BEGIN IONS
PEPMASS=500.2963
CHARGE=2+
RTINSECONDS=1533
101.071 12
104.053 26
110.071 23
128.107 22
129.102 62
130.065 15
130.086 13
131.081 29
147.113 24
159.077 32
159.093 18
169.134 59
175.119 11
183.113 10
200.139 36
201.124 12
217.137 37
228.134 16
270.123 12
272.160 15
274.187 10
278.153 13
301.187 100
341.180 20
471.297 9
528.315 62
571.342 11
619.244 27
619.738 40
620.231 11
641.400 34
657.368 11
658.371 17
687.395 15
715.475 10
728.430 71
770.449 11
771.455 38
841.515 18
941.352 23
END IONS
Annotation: 147.113 = y1+ +K; 301.187 = y3+ +PG; 471.297 = y5+ +GL; 528.315 = y6+ +G; 641.400 = y7+ +I; 728.430 = y8+ +S; 841.515 = y9+ +L; 159.077 = b2+ +SA; 272.160 = b3+ +L; 129.102 = y1-H2O+; 130.086 = y1-NH3+; 341.180 = b4-H2O+; 131.081 = a2+; 183.113 = int LS-H2O; 201.124 = int LS; 228.134 = int IGG
Sequence: SALSIGGLPGK (0.99)
Precursor error: +2.0 ppm
Species: Akkermansia muciniphila

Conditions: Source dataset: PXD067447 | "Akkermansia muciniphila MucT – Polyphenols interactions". This sample is of Akkermansia muciniphila ATCC BAA-835 origin. Sample details: strain: MucT (ATCC BAA-835); material: cells; medium: basal medium; treatment: vehicle control; time: 12 h. Proteolysis was carried out with trypsin. Peptides were fragmented with HCD and the spectra were recorded on Orbitrap Exploris 480.